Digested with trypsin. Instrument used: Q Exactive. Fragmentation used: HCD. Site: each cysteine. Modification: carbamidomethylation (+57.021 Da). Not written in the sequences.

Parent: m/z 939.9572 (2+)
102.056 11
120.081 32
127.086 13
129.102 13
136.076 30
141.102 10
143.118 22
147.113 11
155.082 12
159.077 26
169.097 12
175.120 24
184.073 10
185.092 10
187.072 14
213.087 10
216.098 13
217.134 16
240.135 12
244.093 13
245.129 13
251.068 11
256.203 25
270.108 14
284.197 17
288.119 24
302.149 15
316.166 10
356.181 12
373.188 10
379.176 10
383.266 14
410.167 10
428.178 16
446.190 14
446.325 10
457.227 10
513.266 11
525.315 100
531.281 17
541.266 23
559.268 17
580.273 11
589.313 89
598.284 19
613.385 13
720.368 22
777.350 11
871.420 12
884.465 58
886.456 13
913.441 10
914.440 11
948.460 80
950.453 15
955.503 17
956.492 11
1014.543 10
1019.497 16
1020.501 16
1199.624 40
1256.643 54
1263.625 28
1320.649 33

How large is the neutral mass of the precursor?
The value is 1877.900 Da, the product of (m/z − 1.00728) and 2.

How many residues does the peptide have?
Peptide length = 18 residues.

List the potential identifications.
TGETGLGPFAPFDPLGM[+15.9949]R (secure, 99%)

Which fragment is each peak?
* 102.06 = imm E
* 120.08 = imm F
* 159.08 = b2
* 175.12 = y1
* 270.11 = b3-H2O
* 288.12 = b3
* 302.15 = int GPF
* 316.17 = int PFA
* 373.19 = int GPFA
* 379.18 = y3
* 428.18 = b5-H2O
* 446.19 = b5
* 525.32 = y5-CH4SO
* 531.28 = a6
* 541.27 = b6-H2O
* 559.27 = b6
* 589.31 = y5
* 598.28 = b7-H2O
* 884.47 = y8-CH4SO
* 913.44 = b10-H2O
* 914.44 = b10-H2O isotope
* 948.46 = y8
* 955.50 = y9-CH4SO
* 1019.50 = y9
* 1020.50 = y9 isotope
* 1199.62 = y11-CH4SO
* 1256.64 = y12-CH4SO
* 1263.63 = y11
* 1320.65 = y12